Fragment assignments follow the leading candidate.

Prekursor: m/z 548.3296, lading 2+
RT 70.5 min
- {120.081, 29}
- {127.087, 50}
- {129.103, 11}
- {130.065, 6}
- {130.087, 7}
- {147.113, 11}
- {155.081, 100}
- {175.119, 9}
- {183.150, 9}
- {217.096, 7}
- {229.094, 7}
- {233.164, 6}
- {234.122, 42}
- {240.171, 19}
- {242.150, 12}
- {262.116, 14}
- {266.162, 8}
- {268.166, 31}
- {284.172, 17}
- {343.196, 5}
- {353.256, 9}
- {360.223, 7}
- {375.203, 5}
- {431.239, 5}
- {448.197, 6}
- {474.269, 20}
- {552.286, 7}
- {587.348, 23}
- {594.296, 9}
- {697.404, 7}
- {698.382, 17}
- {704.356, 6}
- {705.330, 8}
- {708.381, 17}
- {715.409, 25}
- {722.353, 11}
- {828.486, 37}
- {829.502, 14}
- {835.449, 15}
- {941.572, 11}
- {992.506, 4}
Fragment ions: 147.113: y1 +K, 360.223: y3 +NV, 474.269: y4 +N, 587.348: y5 +L, 715.409: y6 +Q, 828.486: y7 +L, 941.572: y8 +I, 155.081: b2 +GP, 268.166: b3 +I, 129.103: y1-H2O, 130.087: y1-NH3, 343.196: y3-NH3, 698.382: y6-NH3, 127.087: a2, 240.171: a3, 229.094: NN internal, 242.150: LQ internal
Suggested sequence: GPILQLNNVK 99%
Chemical formula: C49H86N14O14
Calculated mass: 1094.6448 Da
Share of listed intensity explained: 60%
Backbone bonds with an ion: 7 of 9
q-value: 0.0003
Protein: Cell surface glycoprotein MUC18 (Mcam, Q9EPF2)

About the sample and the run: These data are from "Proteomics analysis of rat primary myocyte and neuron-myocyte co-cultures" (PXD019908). Source species: Rattus norvegicus. The sample: material: neonatal cardiomyocyte and sympathetic neuron co-culture cells; treatment: co-culture with sympathetic stellate neurons. Proteolysis: trypsin. Acquisition instrument: Q Exactive.